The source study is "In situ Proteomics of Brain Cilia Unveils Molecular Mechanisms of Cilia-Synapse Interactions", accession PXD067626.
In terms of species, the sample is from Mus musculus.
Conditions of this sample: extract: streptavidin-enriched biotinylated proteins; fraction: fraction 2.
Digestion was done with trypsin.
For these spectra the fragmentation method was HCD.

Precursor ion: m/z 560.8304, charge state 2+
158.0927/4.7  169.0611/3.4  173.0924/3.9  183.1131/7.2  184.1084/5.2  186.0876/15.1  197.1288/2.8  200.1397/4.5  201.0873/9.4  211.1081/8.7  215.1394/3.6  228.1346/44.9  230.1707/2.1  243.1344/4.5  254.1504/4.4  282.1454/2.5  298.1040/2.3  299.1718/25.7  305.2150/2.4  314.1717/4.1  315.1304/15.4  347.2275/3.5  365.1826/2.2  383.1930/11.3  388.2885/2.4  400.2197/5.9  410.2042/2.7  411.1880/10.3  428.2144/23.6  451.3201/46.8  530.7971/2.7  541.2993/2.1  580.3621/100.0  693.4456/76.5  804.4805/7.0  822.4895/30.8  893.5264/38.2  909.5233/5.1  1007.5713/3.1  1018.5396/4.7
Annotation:
m/z 158.0927: internal-NA-CO
m/z 173.0924: internal-AE-CO
m/z 186.0876: internal-NA
m/z 200.1397: a2+
m/z 201.0873: internal-AE
m/z 211.1081: b2-NH3+
m/z 215.1394: internal-EI-CO
m/z 228.1346: b2+
m/z 243.1344: internal-EI
m/z 282.1454: b3-NH3+
m/z 299.1718: b3+
m/z 305.2150: intact tag
m/z 314.1717: internal-AEI
m/z 315.1304: internal-NAE
m/z 400.2197: a4+
m/z 410.2042: b4-H2O+
m/z 411.1880: b4-NH3+
m/z 428.2144: b4+
m/z 451.3201: y1+
m/z 541.2993: b5+
m/z 580.3621: y2+
m/z 693.4456: y3+
m/z 804.4805: y4-H2O+
m/z 822.4895: y4+
m/z 893.5264: y5+
m/z 1007.5713: y6+
Sequence: INAEIEK(tmtpro)
Certainty: 99%
Modifications: a TMTpro tag on K7 | Share of listed intensity explained: 89% | From protein: Guanine nucleotide-binding protein subunit alpha-11 (Gna11, P21278) | Protein positions: 21-27 | Protein's organism: Mus musculus | Measured neutral mass: 1119.646 Da